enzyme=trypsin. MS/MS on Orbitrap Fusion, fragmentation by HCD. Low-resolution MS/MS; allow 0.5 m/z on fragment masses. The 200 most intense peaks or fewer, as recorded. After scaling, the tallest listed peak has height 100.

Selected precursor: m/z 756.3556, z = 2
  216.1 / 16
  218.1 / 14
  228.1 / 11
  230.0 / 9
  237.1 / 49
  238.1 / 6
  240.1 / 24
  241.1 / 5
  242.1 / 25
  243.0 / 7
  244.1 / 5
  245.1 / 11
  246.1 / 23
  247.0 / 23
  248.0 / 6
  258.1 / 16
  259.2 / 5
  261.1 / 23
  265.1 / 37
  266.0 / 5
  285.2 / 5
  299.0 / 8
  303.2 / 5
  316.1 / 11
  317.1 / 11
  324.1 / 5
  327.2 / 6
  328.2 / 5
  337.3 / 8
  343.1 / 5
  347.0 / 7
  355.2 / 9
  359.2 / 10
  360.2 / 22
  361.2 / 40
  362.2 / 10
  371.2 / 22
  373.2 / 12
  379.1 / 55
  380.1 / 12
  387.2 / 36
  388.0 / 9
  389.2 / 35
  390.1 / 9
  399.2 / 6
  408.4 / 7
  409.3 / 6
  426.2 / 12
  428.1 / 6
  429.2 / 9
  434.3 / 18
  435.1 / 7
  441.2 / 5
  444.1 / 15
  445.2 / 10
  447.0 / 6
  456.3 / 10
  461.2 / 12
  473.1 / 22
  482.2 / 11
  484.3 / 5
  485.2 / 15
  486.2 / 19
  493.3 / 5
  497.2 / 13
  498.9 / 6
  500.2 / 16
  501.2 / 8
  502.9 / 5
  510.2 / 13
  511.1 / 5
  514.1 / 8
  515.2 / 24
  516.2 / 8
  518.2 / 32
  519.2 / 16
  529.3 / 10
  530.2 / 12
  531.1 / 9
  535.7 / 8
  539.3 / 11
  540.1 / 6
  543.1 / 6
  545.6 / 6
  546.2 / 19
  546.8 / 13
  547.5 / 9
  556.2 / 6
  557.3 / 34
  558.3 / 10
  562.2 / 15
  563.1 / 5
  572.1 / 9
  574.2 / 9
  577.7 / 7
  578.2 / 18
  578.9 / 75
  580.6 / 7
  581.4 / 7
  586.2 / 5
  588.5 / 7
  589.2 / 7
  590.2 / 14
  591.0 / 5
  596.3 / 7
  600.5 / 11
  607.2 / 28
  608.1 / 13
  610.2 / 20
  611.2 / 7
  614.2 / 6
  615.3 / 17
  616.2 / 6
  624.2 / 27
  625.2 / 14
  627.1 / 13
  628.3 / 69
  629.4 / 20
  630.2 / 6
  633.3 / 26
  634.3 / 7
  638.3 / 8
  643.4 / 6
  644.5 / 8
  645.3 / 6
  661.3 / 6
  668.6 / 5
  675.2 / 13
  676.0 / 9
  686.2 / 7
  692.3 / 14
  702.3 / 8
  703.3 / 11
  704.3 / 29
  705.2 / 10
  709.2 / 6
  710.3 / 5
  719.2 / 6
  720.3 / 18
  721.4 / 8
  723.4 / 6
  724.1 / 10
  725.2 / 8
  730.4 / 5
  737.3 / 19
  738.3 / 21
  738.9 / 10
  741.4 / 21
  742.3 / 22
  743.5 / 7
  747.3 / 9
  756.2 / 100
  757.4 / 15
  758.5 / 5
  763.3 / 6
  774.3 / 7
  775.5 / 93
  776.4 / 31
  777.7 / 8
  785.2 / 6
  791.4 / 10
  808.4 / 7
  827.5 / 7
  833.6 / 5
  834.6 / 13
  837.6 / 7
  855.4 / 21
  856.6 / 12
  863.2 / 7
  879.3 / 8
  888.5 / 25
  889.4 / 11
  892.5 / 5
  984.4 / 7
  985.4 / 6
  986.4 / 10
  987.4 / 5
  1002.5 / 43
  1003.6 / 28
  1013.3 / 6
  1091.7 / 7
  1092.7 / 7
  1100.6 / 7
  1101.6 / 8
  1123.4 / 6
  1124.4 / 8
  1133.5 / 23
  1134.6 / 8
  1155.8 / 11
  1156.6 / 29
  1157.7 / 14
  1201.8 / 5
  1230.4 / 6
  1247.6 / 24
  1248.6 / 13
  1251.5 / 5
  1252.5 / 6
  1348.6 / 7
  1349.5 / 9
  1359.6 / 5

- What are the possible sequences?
  YTNMNIAADEKIE (prob. 99%)

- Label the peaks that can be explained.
  261.1 y2 +IE, 389.2 y3 +K, 518.2 y4 +E, 633.3 y5 +D, 704.3 y6 +A, 775.5 y7 +A, 888.5 y8 +I, 1002.5 y9 +N, 1133.5 y10 +M, 1247.6 y11 +N, 1348.6 y12 +T, 265.1 b2 +YT, 379.1 b3 +N, 510.2 b4 +M, 624.2 b5 +N, 737.3 b6 +I, 808.4 b7 +A, 879.3 b8 +A, 1123.4 b10 +DE, 1251.5 b11 +K, 371.2 y3-H2O, 500.2 y4-H2O, 361.2 b3-H2O, 607.2 b5-NH3, 719.2 b6-H2O, 720.3 b6-NH3, 791.4 b7-NH3, 237.1 a2, 482.2 a4, 596.3 a5, 615.3 y5-H2O or y11-H2O^2, 747.3 precursor-H2O^2, 380.1 b3+i, 390.1 y3+i, 511.1 b4+i, 608.1 b5-NH3+i, 625.2 b5+i, 634.3 y5+i, 705.2 y6+i, 721.4 b6-NH3+i, 776.4 y7+i, 889.4 y8+i, 1003.6 y9+i, 1134.6 y10+i, 1248.6 y11+i

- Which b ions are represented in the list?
  b2, b3, b4, b5, b6, b7, b8, b10 and b11.

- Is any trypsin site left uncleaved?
  The missed-cleavage count is 1, with no cut after K11.

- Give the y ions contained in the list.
  y2, y3, y4, y5, y6, y7, y8, y9, y10, y11 and y12.